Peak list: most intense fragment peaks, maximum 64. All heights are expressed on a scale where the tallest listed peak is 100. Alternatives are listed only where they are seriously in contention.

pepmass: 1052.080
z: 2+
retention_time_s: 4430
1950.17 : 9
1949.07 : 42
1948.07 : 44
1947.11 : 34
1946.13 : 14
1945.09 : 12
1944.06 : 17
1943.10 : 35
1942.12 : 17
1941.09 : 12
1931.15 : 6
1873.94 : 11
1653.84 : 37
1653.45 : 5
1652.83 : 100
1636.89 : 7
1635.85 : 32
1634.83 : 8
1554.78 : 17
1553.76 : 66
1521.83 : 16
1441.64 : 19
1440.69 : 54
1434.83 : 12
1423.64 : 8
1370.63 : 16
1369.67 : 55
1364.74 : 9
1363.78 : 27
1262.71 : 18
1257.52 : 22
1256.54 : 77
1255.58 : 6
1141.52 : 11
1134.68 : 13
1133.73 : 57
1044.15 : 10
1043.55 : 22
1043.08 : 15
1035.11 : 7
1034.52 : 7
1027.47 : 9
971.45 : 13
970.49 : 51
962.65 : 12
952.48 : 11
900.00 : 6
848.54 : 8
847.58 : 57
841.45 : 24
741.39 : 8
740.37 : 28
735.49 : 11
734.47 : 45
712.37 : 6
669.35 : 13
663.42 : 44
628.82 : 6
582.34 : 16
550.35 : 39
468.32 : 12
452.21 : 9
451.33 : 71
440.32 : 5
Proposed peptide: (tmtpro)-YNSATEGNDIALVK(tmtpro)
How sure: secure
PTMs: a TMTpro tag on the N-terminus and a TMTpro tag on K14
Chemical formula: C80[13C]14H153N19[15N]4O30
Theoretical neutral mass: 2102.1505 Da
Matched intensity: 76%
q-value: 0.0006
Marked peaks: 440.32 (a1); 451.33 (y1); 452.21 (y1+i); 468.32 (b1); 550.35 (y2); 582.34 (b2); 663.42 (y3); 669.35 (b3); 712.37 (a4); 734.47 (y4); 735.49 (y4+i); 740.37 (b4); 741.39 (b4+i); 841.45 (b5); 847.58 (y5); 848.54 (y5+i); 952.48 (b6-18); 962.65 (y6); 970.49 (b6); 971.45 (b6+i); 1027.47 (b7); 1043.08 (precursor-18^2); 1133.73 (y8); 1134.68 (y8+i); 1141.52 (b8); 1256.54 (b9); 1257.52 (b9+i); 1262.71 (y9); 1363.78 (y10); 1364.74 (y10+i); 1369.67 (b10); 1370.63 (b10+i); 1423.64 (b11-17); 1434.83 (y11); 1440.69 (b11); 1441.64 (b11+i); 1521.83 (y12); 1553.76 (b12); 1554.78 (b12+i); 1634.83 (b13-18); 1635.85 (y13); 1636.89 (y13+i); 1652.83 (b13)

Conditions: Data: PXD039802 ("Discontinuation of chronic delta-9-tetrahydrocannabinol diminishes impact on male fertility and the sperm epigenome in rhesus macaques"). The sample under study is from Macaca mulatta. Experimental condition: run type: fraction series; material: seminal fluid; mixed conditions: pre-THC, moderate THC, heavy THC and post-discontinuation samples plus pooled reference. Digest: trypsin. Instrument used: Orbitrap Fusion. Fragment masses are of low resolution, good to about 0.5 m/z.